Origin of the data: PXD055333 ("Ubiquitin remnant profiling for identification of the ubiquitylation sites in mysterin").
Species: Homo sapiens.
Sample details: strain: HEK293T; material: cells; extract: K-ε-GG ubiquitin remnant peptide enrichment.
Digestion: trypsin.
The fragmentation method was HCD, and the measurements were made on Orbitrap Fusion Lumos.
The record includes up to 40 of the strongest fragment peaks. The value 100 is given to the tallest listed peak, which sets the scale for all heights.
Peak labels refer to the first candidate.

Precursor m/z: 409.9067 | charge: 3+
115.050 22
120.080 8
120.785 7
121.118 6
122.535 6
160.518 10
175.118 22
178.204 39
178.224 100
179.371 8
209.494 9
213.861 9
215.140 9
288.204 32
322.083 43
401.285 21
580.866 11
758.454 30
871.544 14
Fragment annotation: 175.118: y1 +R, 288.204: y2 +L, 401.285: y3 +I, 758.454: y5 +DK(gg), 871.544: y6 +L, 115.050: b2 +GG
Potential peptides:
1. GGELLDK(gg)ILR 99%
Mods: a diglycine remnant of ubiquitin on K7; Calculated monoisotopic mass: 1226.6983 Da; Precursor error: -0.0 ppm; Share of listed intensity explained: 35%; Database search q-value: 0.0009; Neutral mass: 1226.698 Da; Order not shown by the fragments: E3-L4, D6-K7